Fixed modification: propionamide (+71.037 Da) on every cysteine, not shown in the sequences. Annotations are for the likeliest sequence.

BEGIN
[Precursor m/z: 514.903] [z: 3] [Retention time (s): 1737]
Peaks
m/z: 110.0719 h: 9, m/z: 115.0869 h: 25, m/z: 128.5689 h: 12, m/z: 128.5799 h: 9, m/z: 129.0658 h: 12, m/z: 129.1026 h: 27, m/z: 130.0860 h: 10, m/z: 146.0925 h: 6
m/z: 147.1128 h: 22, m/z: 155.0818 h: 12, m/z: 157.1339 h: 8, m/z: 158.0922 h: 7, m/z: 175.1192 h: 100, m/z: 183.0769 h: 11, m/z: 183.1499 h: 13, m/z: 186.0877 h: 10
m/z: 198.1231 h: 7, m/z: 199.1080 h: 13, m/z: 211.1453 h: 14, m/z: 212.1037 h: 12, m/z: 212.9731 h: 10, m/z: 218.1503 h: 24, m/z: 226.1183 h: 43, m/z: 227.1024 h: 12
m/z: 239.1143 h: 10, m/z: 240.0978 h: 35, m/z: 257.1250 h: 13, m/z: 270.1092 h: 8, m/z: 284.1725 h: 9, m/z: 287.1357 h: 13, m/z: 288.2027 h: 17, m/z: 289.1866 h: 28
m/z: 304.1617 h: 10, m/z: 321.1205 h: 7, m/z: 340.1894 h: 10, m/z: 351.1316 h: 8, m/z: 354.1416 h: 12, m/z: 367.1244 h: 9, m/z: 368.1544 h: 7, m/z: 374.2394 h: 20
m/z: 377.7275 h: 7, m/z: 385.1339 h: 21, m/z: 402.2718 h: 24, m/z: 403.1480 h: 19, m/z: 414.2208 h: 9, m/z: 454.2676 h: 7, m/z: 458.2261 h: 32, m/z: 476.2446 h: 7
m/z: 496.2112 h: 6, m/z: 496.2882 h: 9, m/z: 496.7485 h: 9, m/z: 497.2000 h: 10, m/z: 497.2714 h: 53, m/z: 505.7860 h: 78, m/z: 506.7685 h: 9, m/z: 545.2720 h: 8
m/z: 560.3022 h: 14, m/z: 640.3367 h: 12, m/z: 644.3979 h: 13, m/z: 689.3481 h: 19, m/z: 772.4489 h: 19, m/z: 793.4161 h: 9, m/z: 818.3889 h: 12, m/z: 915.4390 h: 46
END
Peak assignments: y1 = 147.1128, y4 = 374.2394, y6 = 560.3022, y7 = 689.3481, y8 = 818.3889, y9 = 915.4390, y9++ = 458.2261, b4 = 403.1480, y1-H2O = 129.1026, y1-NH3 = 130.0860, b2-H2O = 183.0769, b3-H2O = 270.1092, b4-H2O = 385.1339
First choice: EASDPQPEEADGGLK 99%
Backbone bonds with an ion: 7 of 14; Precursor neutral mass: 1541.687 Da; Order not fixed by the main ion series: E1-D4, P5-Q6, A10-D11, G12-L14

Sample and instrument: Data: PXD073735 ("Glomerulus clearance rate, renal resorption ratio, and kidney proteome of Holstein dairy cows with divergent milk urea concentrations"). Species: Bos taurus. The sample: strain: German Holstein; material: kidney cortex and medulla; medium: total mixed ration, 15% crude protein. Digestion of the proteins employed trypsin. MS used: Q Exactive HF.